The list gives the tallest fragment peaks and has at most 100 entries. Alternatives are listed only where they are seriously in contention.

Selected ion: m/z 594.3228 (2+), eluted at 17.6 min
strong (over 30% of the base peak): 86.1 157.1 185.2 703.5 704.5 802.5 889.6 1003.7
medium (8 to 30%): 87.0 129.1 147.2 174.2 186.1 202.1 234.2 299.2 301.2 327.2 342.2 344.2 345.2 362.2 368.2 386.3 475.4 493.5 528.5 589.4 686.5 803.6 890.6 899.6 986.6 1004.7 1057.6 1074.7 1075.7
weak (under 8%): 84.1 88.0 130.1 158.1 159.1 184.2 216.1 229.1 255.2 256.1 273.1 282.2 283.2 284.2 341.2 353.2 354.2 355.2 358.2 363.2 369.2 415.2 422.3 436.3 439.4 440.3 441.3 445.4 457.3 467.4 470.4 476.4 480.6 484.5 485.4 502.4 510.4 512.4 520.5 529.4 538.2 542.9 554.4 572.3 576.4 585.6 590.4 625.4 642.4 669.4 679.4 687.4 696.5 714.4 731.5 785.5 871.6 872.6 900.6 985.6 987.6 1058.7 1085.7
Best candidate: LANSVNNLQSK
How sure: high, 99%
Modifications: none | Calculated monoisotopic mass: 1186.6306 Da | Error: +0.4 ppm | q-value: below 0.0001 | Protein match: Transmembrane protein (TGME49_258730, A0A125YGK6) | Neutral mass: 1186.631 Da | Residues whose order the peaks leave open: none
Ions assigned: y1 at 147.2 | y2 at 234.2 | y3 at 362.2 | y4 at 475.4 | y5 at 589.4 | y6 at 703.5 | y7 at 802.5 | y8 at 889.6 | y9 at 1003.7 | y10 at 1074.7 | b2 at 185.2 | b3 at 299.2 | b4 at 386.3 | b5 at 485.4 | y1-H2O at 129.1 | y3-H2O at 344.2 | y3-NH3 at 345.2 | y6-NH3 at 686.5 | y7-NH3 at 785.5 | y8-H2O at 871.6 | y8-NH3 at 872.6 | y9-H2O at 985.6 | y9-NH3 at 986.6 | y9-H2O++ at 493.5 | y10-NH3 at 1057.6 | b3-NH3 at 282.2 | b4-H2O at 368.2 | b5-H2O at 467.4 | a2 at 157.1 | a4 at 358.2 | y3 isotope at 363.2 | y4 isotope at 476.4 | y5 isotope at 590.4 | y6-NH3 isotope at 687.4 | y6 isotope at 704.5 | y7 isotope at 803.6 | y8 isotope at 890.6 | y9-NH3 isotope at 987.6 | y9 isotope at 1004.7 | y10-NH3 isotope at 1058.7 | y10 isotope at 1075.7

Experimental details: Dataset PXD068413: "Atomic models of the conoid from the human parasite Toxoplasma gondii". The sample was prepared from Toxoplasma gondii. The proteins had been digested by trypsin. Spectra were acquired on Orbitrap Eclipse. Fragments were measured at unit resolution, so match them within 0.5 m/z.